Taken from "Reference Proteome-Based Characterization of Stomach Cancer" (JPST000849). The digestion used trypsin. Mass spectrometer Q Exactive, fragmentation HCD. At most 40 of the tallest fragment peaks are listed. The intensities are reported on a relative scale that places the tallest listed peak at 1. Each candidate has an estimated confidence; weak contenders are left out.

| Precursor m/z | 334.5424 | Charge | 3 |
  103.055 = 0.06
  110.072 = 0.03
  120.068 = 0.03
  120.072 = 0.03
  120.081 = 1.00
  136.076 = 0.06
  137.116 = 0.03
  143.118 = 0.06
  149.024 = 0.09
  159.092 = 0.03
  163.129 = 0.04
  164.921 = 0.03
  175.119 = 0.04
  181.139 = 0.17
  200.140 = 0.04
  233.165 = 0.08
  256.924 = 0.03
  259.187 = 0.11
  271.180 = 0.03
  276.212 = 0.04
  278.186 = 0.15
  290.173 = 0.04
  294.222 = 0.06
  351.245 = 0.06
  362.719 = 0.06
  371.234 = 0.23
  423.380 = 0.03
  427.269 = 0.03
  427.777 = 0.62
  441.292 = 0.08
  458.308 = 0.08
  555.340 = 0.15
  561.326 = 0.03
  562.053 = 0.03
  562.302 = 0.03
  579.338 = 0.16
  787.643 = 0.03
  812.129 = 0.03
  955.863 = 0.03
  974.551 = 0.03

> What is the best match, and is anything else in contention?
FIR[Label:13C(6)]PMGLR[Label:13C(6)]
Estimated probability: 0.99
Next best: n/a

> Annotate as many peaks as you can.
181.139 [y1], 294.222 [y2], 351.245 [y3], 579.338 [y5], 290.173 [y5++], 371.234 [y6++], 427.777 [y7++], 163.129 [y1-H2O], 276.212 [y2-H2O], 362.719 [y6-NH3++], 233.165 [a2], 120.081 [imm. F]

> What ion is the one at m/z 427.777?
It is y7++ at m/z 427.777: the last 7 residues (IRPMGLR), charge 2+.

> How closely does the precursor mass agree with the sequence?
Error in ppm: +1.1 (calculated m/z 334.5420).

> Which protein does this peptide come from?
Ribosome biogenesis protein NSA2 homolog (NSA2, O95478), residues 170 to 177.

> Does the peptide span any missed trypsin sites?
There are none.